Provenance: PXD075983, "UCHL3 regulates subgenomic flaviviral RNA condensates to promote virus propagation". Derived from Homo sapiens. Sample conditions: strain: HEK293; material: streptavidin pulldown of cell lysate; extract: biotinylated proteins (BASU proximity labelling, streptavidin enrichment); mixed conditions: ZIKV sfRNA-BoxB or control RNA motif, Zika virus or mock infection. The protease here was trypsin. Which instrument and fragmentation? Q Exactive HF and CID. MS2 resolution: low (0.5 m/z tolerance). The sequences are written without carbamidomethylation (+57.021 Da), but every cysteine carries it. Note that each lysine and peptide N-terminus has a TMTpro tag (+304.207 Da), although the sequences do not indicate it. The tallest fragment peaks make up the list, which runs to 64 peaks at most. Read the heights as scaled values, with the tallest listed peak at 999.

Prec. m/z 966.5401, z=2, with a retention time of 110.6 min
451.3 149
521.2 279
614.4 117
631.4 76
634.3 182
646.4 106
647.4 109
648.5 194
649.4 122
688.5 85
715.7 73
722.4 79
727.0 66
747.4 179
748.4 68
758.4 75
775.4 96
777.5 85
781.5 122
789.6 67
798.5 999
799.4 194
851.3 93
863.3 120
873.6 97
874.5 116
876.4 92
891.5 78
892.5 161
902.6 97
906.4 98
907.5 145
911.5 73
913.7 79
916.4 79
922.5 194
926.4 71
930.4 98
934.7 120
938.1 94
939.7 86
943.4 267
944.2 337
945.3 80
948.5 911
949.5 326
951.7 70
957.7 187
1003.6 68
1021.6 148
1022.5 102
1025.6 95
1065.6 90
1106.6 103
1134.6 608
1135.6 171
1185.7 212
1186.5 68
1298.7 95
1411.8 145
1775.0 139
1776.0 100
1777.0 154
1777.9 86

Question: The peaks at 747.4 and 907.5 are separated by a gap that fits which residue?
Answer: For a gap of 160.1, the match is cysteine (C) with carbamidomethylation, with residue mass 160.0.

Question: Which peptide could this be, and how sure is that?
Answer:
1. TDILCNLPSYK (prob. 99%)

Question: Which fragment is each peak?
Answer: y1 (451.3), b2 (521.2), y2 (614.4), b3 (634.3), b4 (747.4), b4 M+1 (748.4), y4-NH3 (781.5), y4 (798.5), y4 M+1 (799.4), b5 (907.5), y5 (911.5), precursor-H2O^2 (957.7), b6-H2O (1003.6), b6 (1021.6), b6 M+1 (1022.5), y6 (1025.6), a7 (1106.6), b7 (1134.6), b7 M+1 (1135.6), y7 (1185.7), y7 M+1 (1186.5), y8 (1298.7), y9 (1411.8)

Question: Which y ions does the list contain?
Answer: y1, y2, y4, y5, y6, y7, y8 and y9.